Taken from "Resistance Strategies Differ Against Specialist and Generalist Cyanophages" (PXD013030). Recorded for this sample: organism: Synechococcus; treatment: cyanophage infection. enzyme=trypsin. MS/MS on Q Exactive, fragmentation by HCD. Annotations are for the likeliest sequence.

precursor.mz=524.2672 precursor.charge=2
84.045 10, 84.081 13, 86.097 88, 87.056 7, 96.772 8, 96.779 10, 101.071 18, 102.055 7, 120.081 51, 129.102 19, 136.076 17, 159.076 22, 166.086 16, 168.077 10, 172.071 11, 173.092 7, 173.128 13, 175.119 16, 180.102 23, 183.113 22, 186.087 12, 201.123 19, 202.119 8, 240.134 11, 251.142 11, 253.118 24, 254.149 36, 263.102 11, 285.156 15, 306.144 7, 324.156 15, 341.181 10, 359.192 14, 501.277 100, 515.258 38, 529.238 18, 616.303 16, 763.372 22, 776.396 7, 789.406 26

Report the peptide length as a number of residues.
Peptide length = 9 residues.

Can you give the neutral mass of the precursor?
Applying (m/z − 1.00728) × 2 yields 1046.520 Da.

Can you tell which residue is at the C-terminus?
Arginine, written R.

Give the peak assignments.
* 84.045 = imm(Q-NH3)
* 101.071 = a1
* 120.081 = imm(F)
* 168.077 = b2-H2O
* 175.119 = y1
* 186.087 = b2
* 251.142 = y4++
* 263.102 = int(FD)
* 285.156 = b3
* 501.277 = y4
* 515.258 = p-H2O++
* 529.238 = b5-H2O
* 616.303 = y5
* 763.372 = y6

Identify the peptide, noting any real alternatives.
{"QGVFDPQTR": "90%"}

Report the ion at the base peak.
m/z 501.277 represents y4, namely the last 4 residues (PQTR), charge 1+.